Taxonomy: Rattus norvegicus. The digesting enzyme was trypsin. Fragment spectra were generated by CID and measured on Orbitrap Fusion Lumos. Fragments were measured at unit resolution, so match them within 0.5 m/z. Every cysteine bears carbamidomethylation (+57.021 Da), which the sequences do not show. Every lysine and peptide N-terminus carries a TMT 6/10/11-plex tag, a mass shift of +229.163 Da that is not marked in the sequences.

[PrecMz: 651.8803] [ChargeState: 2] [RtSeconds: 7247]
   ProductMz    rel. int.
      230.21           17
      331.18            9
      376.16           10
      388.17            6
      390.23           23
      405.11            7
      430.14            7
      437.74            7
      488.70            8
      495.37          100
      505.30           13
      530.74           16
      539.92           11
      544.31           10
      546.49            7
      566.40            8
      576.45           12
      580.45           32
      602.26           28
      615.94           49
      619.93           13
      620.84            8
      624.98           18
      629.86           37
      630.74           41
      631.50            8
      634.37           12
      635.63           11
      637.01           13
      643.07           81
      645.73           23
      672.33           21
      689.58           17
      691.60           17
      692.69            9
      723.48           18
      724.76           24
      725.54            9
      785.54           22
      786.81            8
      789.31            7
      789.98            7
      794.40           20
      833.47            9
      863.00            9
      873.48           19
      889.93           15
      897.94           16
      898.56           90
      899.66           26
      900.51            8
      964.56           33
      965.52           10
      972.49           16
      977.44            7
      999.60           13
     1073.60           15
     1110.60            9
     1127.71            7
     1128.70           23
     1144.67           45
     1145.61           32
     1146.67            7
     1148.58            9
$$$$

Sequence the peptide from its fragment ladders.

The 2+ precursor ion, m/z 651.8803, has neutral mass 1301.746 Da.

Start at 19.018 (water plus a proton) and follow the y series from the C-terminus:
y? 405.11: +386.09 = an unassigned stretch
y? 873.48: +468.37 = an unassigned stretch
y? 972.49: +99.01 = V
Interval from the last y ion to the full peptide (MH+): 330.26 = T with the terminal +229.16

Here is the b series, read from the N-terminus and starting from a proton (1.007):
b1 331.18: +330.17 = T with the terminal +229.16
b2 430.14: +98.96 = V
b3 544.31: +114.17 = N
b4 672.33: +128.02 = Q
b5 785.54: +113.21 = L/I
b6 898.56: +113.02 = L/I
b7 999.60: +101.04 = T
b8 1128.70: +129.10 = E
What is left from the last b ion to MH+ less water: 156.04 = R

Spectrum assigned to TVNQLLTER (calc. 1301.751 Da). Caveat: nothing in these steps tells L from I.

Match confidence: 99%
Ion assignments: b1 at 331.18, y3-NH3 at 388.17, y3 at 405.11, b2 at 430.14, y7++ at 437.74, b3 at 544.31, precursor-H2O++ at 643.07, b4 at 672.33, b5 at 785.54, y7 at 873.48, b6 at 898.56, b6 13C at 899.66, y8 at 972.49, b7 at 999.60, b8-H2O at 1110.60, b8 at 1128.70